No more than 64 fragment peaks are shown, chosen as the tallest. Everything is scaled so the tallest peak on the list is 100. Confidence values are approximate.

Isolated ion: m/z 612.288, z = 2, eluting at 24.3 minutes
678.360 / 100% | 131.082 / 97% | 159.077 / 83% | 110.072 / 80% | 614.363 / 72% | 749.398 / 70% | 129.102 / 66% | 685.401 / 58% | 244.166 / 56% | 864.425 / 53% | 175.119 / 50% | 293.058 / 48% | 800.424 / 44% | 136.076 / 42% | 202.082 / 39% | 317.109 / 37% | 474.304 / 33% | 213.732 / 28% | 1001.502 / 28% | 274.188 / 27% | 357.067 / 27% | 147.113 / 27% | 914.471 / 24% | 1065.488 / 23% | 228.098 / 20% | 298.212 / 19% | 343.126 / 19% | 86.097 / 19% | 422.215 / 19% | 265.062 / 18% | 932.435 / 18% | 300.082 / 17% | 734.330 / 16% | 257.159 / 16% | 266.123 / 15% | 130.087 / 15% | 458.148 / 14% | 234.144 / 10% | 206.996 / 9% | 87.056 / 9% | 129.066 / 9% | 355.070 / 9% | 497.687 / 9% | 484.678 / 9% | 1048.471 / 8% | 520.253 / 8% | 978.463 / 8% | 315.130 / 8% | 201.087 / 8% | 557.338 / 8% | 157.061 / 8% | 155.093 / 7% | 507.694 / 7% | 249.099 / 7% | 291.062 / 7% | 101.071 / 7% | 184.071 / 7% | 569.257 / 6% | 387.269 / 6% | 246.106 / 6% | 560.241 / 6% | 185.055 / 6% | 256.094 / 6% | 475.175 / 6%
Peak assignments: 175.119 (y1 +R), 274.188 (y2 +V), 387.269 (y3 +I), 474.304 (y4 +S), 678.360 (y6 +GM(+15.99)), 749.398 (y7 +A), 864.425 (y8 +D), 978.463 (y9 +N), 1065.488 (y10 +S), 159.077 (b2 +SA), 246.106 (b3 +S), 475.175 (b5 +ND), 257.159 (y2-NH3), 557.338 (y5-CH4SO), 614.363 (y6-CH4SO), 685.401 (y7-CH4SO), 800.424 (y8-CH4SO), 914.471 (y9-CH4SO), 1001.502 (y10-CH4SO), 1048.471 (y10-NH3), 228.098 (b3-H2O), 343.126 (b4-NH3), 458.148 (b5-NH3), 131.082 (a2), 101.071 (internal AG-CO), 129.066 (internal AG), 184.071 (internal SN-H2O), 202.082 (internal SN), 317.109 (internal SND), 86.097 (immonium L/I), 87.056 (immonium N)
Top hit: SASNDAGM(+15.99)SIVR
Match confidence: confident
Bonds covered: 9 of 11
Residues whose order the peaks leave open: S1-A2, G7-M8

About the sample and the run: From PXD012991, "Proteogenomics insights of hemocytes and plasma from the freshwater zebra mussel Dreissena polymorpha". Sample: Dreissena polymorpha. Protease: trypsin. Instrument | Q Exactive.